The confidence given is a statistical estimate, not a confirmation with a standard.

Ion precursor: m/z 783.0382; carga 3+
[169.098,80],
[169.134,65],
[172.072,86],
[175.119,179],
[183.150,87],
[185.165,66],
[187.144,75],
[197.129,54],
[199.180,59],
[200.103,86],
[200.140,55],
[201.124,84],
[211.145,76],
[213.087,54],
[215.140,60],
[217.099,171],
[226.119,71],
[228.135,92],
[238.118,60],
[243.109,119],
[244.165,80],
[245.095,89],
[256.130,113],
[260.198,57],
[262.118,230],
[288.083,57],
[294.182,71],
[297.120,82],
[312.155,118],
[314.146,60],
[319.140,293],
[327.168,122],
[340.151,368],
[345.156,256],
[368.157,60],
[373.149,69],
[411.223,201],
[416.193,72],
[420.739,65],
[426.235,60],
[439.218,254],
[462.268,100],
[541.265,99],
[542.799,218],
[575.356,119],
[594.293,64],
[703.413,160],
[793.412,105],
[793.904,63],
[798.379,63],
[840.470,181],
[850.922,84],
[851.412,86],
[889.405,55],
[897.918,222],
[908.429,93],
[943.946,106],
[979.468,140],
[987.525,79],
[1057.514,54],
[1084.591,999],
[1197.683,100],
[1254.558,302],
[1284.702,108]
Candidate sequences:
1. FNGAAADDGDESLPFHQLTSVR | 0.99
Elemental formula: C101H151N29O36; Precursor mass error: +2.2 ppm; Backbone bonds with an ion: 16 of 21; Protein's organism: Caenorhabditis elegans; Observed mass: 2346.093 Da; Order not fixed by the main ion series: F1-N2, G9-E11, T19-V21
Ion assignments: [(172.07, "NG internal"), (175.12, "y1+"), (183.15, "LP-CO internal"), (187.14, "LT-CO internal"), (197.13, "LT-H2O internal"), (200.10, "GAA internal"), (201.12, "SL internal"), (211.15, "LP internal"), (215.14, "LT internal"), (243.11, "NGA internal"), (245.10, "b2-NH3+"), (262.12, "b2+"), (288.08, "DDG internal"), (314.15, "NGAA internal"), (319.14, "b3+"), (373.15, "b4-NH3+"), (420.74, "y7++"), (462.27, "y4+"), (542.80, "y9++"), (575.36, "y5+"), (703.41, "y6+"), (793.41, "y14++"), (840.47, "y7+"), (850.92, "y15++"), (908.43, "y16++"), (943.95, "y17++"), (979.47, "y18++"), (987.53, "y8+"), (1084.59, "y9+"), (1197.68, "y10+"), (1284.70, "y11+")]

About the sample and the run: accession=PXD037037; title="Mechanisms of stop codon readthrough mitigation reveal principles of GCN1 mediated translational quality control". Species listed for the study: Caenorhabditis elegans and Homo sapiens. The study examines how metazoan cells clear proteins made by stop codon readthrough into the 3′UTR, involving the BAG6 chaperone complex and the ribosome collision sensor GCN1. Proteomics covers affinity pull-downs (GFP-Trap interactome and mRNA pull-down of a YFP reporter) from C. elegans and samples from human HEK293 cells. Digestion of the proteins employed trypsin. Acquisition details: instrument Q Exactive HF, fragmentation HCD.